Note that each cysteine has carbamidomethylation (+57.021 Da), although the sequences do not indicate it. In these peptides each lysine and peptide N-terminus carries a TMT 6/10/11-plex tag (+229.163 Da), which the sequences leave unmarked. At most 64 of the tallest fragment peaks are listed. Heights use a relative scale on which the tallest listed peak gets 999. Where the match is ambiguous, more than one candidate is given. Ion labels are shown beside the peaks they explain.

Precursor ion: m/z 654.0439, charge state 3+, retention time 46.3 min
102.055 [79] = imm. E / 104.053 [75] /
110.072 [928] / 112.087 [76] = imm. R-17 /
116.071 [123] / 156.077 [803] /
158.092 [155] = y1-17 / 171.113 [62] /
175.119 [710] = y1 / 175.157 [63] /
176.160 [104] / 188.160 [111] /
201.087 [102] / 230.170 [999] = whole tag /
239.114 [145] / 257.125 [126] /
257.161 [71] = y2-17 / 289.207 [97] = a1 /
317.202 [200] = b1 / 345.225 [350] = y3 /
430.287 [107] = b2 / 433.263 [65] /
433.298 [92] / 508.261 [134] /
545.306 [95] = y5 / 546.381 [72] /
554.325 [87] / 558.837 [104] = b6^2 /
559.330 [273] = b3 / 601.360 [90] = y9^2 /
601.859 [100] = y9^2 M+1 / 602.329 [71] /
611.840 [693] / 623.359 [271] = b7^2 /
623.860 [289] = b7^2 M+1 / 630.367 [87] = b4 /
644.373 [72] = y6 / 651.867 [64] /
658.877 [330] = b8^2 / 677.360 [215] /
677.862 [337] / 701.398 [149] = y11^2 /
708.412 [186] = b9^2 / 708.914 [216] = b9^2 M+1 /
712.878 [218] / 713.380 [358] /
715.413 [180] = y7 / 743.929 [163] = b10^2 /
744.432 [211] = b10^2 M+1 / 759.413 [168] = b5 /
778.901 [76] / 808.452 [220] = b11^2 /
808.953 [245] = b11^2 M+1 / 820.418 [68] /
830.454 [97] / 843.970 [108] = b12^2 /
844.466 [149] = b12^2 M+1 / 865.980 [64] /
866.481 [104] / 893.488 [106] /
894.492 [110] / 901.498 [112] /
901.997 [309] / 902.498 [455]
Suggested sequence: SLEAEKEAVAEAVR [secure, 99%]
PTMs: only the fixed ones
Molecular formula: C79[13C]8H148N20[15N]2O28
Monoisotopic mass: 1959.1043 Da
Share of listed intensity explained: 50%
Protein match: Serine--tRNA ligase, mitochondrial (Sars2, Q9JJL8)
Residues the ladder does not order: none

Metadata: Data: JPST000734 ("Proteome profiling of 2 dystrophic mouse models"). Sample source (organism): Mus musculus. Digestion enzyme: trypsin. MS instrument: Q Exactive | fragmentation: HCD.